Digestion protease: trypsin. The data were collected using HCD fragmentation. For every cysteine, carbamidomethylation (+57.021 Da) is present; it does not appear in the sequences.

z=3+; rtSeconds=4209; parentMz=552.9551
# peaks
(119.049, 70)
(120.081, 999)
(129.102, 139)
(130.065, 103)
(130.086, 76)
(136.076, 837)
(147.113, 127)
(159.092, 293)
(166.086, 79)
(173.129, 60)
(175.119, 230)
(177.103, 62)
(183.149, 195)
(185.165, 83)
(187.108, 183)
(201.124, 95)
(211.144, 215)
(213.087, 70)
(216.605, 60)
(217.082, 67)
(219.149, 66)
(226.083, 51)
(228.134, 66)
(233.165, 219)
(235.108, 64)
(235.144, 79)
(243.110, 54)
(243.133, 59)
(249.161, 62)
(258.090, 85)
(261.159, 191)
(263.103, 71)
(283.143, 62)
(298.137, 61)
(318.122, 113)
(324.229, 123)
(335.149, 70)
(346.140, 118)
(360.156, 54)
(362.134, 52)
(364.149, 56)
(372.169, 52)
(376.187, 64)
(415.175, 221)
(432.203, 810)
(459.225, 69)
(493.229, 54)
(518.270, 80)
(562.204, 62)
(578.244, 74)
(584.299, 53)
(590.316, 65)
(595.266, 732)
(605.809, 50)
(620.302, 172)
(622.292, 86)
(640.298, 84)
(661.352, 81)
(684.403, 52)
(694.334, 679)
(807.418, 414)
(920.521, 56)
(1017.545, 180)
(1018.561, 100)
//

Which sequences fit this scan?
#1 LFDTYPLLVYPCR	99%

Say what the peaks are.
imm F = 120.081; imm Y = 136.076; y1 = 175.119; internal PL-CO = 183.149; internal PL = 211.144; y3++ = 216.605; internal DT = 217.082; a2 = 233.165; internal FD-CO = 235.108; internal PC = 258.090; b2 = 261.159; internal FD = 263.103; y4++ = 298.137; y2-NH3 = 318.122; internal PLL = 324.229; y2 = 335.149; internal FDT-H2O = 346.140; internal FDT = 364.149; b3 = 376.187; y3-NH3 = 415.175; y3 = 432.203; b4-H2O = 459.225; y4-NH3 = 578.244; y4 = 595.266; b5-H2O = 622.292; b5 = 640.298; y5 = 694.334; y6 = 807.418

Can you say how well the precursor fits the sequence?
Referenced to the computed m/z of 552.9533, the error is +3.2 ppm.

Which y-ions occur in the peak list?
y1, y2, y3, y4, y5 and y6.